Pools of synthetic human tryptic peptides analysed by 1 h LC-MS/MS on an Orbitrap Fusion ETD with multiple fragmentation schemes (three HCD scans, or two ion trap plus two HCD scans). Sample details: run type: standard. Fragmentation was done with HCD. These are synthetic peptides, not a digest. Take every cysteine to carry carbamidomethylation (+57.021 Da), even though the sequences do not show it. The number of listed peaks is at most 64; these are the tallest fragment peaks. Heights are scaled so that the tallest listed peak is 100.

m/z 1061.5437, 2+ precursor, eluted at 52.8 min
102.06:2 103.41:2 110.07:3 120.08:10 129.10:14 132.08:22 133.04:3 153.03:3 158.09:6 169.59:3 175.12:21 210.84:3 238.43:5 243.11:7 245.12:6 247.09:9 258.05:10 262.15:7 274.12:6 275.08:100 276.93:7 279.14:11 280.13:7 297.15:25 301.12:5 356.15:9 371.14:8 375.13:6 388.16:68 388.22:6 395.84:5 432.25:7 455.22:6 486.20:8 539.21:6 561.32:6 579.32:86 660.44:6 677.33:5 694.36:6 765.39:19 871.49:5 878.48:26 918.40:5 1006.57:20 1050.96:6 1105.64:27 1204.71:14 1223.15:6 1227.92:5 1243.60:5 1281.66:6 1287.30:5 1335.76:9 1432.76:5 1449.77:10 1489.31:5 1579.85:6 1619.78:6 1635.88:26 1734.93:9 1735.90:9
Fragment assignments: 175.12 y1 +R, 262.15 y2 +S, 432.25 y4 +GL, 579.32 y5 +F, 694.36 y6 +D, 765.39 y7 +A, 878.48 y8 +I, 1006.57 y9 +K, 1105.64 y10 +V, 1204.71 y11 +V, 1335.76 y12 +M, 1449.77 y13 +N, 1635.88 y15 +GE, 1734.93 y16 +V, 275.08 b2 +NC, 388.16 b3 +L, 158.09 y1-NH3, 245.12 y2-NH3, 561.32 y5-H2O, 677.33 y6-NH3, 1432.76 y13-NH3, 258.05 b2-NH3, 371.14 b3-NH3, 247.09 a2, 274.12 internal CL, 301.12 internal GEN, 102.06 immonium E, 120.08 immonium F, 133.04 immonium C(cam)
Sequence: NCLVGENMVVKIADFGLSR (almost certain, 99%)
Molecular formula: C91H152N26O28S2
Error: +0.8 ppm
Bonds covered: 15 of 18